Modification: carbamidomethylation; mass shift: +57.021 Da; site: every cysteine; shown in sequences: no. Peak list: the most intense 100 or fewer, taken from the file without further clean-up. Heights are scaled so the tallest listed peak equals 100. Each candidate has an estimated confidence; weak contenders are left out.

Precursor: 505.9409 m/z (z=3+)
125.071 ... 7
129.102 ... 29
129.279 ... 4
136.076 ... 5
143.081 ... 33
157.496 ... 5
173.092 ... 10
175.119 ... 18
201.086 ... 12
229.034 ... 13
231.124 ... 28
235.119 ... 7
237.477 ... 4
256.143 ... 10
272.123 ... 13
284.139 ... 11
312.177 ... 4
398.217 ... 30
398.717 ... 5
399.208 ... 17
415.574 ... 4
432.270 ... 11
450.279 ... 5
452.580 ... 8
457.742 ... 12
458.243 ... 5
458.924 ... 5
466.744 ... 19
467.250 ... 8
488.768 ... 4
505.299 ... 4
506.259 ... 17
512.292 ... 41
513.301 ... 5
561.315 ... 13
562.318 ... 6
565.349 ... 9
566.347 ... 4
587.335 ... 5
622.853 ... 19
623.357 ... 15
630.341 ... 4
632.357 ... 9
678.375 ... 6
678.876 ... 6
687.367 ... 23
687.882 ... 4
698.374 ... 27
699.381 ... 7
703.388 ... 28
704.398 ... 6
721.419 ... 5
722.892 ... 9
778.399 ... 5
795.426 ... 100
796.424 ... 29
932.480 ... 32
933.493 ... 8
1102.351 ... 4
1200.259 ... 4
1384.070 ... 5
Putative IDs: {"AAEALKHPWISHR": "90%"}
Modified residues: none
Mass error: -6.4 ppm
Bond coverage: 11 of 12
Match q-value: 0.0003
Protein match: Calcium/calmodulin-dependent protein kinase type II subunit alpha (CAMK2A, Q9UQM7)
Taxon: Homo sapiens
Cleavage: one end was not made by the enzyme
Fragment assignments: 125.071 b2-H2O, 143.081 b2, 173.092 internal-AE-CO, 175.119 y1, 201.086 internal-AE, 235.119 internal-HP, 256.143 internal-PW-CO, 272.123 b3, 284.139 internal-PW, 312.177 y2, 398.217 y6 2+, 398.717 y6 2+ isotope, 399.208 y3, 415.574 y10 3+, 450.279 internal-ALKH, 457.742 y7-H2O 2+, 458.243 y7-H2O 2+ isotope, 466.744 y7 2+, 467.250 y7 2+ isotope, 512.292 y4, 587.335 y9 2+, 622.853 y10 2+, 623.357 y10 2+ isotope, 678.375 y11-H2O 2+, 678.876 y11-H2O 2+ isotope, 687.367 y11 2+, 698.374 y5, 699.381 y5 isotope, 703.388 b7-H2O, 704.398 b7-H2O isotope, 722.892 y12 2+, 778.399 y6-NH3, 795.426 y6, 796.424 y6 isotope, 932.480 y7

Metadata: Species: Homo sapiens. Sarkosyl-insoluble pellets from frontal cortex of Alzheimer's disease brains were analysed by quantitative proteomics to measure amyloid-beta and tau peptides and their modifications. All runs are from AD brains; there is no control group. Recorded for this sample: material: frontal cortex; clinical group: Alzheimer's disease. The peptides come from proteins digested with trypsin. Spectra were acquired by HCD fragmentation; the instrument was Orbitrap Eclipse.